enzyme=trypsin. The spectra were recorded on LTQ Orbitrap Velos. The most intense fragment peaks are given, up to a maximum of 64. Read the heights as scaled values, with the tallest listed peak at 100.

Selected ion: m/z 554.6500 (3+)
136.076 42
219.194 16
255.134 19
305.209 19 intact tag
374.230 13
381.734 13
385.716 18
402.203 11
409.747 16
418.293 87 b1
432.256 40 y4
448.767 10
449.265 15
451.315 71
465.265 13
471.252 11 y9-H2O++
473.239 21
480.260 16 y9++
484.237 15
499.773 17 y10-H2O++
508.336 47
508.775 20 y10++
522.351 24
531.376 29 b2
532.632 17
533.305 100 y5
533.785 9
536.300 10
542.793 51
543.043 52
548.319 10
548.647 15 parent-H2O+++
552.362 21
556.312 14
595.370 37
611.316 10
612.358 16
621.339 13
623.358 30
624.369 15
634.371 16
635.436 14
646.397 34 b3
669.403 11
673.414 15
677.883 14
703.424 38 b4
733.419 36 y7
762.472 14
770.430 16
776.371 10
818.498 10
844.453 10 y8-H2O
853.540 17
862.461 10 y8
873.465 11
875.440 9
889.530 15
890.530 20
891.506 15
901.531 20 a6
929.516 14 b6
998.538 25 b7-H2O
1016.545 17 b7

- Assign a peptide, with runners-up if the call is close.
  (+304.21)-LIDGPESITGVTR [0.99]

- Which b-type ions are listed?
  b1, b2, b3, b4, b6 and b7.

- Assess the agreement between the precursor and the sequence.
  We calculate m/z 554.6507, so the error is -1.3 ppm.

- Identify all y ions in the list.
  y4, y5, y7, y8, y9 and y10.

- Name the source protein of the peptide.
  Large ribosomal subunit protein eL14 domain-containing protein (PTTT1_LOCUS45614, A0A8J9SEM6), residues 37 to 49.